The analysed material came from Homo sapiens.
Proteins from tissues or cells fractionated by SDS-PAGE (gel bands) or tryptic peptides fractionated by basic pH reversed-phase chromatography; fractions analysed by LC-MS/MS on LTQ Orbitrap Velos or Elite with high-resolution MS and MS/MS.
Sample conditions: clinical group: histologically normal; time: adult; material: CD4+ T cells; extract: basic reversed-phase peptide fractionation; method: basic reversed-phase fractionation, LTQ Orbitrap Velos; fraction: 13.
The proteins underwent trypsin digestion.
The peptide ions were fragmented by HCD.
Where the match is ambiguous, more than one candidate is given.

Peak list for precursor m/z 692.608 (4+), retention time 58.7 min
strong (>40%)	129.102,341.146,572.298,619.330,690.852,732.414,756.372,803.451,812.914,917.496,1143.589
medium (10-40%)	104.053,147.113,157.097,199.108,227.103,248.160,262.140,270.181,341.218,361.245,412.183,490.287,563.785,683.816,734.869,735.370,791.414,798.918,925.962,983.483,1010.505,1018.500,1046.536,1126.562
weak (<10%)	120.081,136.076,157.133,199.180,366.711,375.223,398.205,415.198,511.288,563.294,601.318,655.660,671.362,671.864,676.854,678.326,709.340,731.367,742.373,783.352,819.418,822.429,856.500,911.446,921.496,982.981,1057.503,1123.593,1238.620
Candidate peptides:
1. (carb)-LLAAHC(cam)IVGHQHMIPENALEEITK (prob. 99%)
PTMs: carbamylation on the N-terminus and carbamidomethylation on C6
Monoisotopic mass: 2766.3945 Da
Intensity explained: 83%
Bond coverage: 18 of 23
Protein: Nuclear receptor-binding protein (NRBP1, Q9UHY1)
Location: 335-358
Taxon: Homo sapiens
Precursor neutral mass: 2766.403 Da
What each peak is: {"147.113": "y1+", "248.160": "y2+", "361.245": "y3+", "490.287": "y4+", "619.330": "y5+", "732.414": "y6+", "366.711": "y6++", "803.451": "y7+", "917.496": "y8+", "1046.536": "y9+", "1143.589": "y10+", "572.298": "y10++", "157.097": "b1+", "270.181": "b2+", "341.218": "b3+", "709.340": "b6+", "822.429": "b7+", "921.496": "b8+", "690.852": "b12++", "756.372": "b13++", "812.914": "b14++", "925.962": "b16++", "982.981": "b17++", "655.660": "b17+++", "1018.500": "b18++", "601.318": "y5-H2O+", "1126.562": "y10-NH3+", "563.294": "y10-H2O++", "563.785": "y10-NH3++", "129.102": "a1+", "199.108": "PE-CO internal", "227.103": "PE internal", "341.146": "PEN internal", "412.183": "PENA internal", "104.053": "M immonium", "983.483": "b17++ 13C"}